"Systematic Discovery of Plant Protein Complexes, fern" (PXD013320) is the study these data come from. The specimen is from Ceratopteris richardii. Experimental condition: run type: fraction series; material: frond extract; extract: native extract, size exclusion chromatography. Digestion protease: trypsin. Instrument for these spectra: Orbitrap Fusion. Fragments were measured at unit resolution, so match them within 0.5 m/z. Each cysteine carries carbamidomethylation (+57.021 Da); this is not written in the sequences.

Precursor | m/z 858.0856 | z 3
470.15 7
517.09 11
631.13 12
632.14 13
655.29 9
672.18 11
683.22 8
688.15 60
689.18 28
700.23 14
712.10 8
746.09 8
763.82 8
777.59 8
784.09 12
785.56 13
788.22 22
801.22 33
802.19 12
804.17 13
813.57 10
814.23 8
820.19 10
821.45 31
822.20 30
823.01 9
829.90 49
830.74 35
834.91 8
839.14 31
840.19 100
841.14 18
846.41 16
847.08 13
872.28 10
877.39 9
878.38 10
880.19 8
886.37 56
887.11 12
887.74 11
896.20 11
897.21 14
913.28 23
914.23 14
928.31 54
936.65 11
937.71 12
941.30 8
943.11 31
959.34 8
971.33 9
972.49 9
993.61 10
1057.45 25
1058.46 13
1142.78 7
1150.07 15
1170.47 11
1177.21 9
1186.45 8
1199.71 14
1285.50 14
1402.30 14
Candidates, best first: {"NSAGQEINVTCEVQQLLGNNEVR": 0.99}
Modifications: only the fixed ones | Calculated mass: 2571.2347 Da | Error: +0.1 ppm | Bonds covered: 13 of 22 | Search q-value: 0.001 | Residues the ladder does not order: N1-S2, A3-E6, T10-V13, N20-E21
What each peak is:
470.15 7 ?
517.09 11 y4
631.13 12 y5
632.14 13 ?
655.29 9 ?
672.18 11 a7
683.22 8 b7-NH3
688.15 60 y6
689.18 28 y6 isotope
700.23 14 b7
712.10 8 ?
746.09 8 ?
763.82 8 ?
777.59 8 ?
784.09 12 ?
785.56 13 ?
788.22 22 ?
801.22 33 y7
802.19 12 y7 isotope
804.17 13 ?
813.57 10 ?
814.23 8 b8
820.19 10 ?
821.45 31 ?
822.20 30 ?
823.01 9 ?
829.90 49 b15++
830.74 35 ?
834.91 8 ?
839.14 31 ?
840.19 100 ?
841.14 18 ?
846.41 16 ?
847.08 13 ?
872.28 10 ?
877.39 9 b16-H2O++
878.38 10 ?
880.19 8 y15++
886.37 56 b16++
887.11 12 ?
887.74 11 ?
896.20 11 b9-NH3 or y8-H2O
897.21 14 ?
913.28 23 b9
914.23 14 ?
928.31 54 ?
936.65 11 y16++
937.71 12 ?
941.30 8 ?
943.11 31 b17++
959.34 8 ?
971.33 9 b18++
972.49 9 ?
993.61 10 y17++
1057.45 25 ?
1058.46 13 ?
1142.78 7 ?
1150.07 15 b21++
1170.47 11 y10
1177.21 9 ?
1186.45 8 y21++
1199.71 14 b22++
1285.50 14 ?
1402.30 14 b13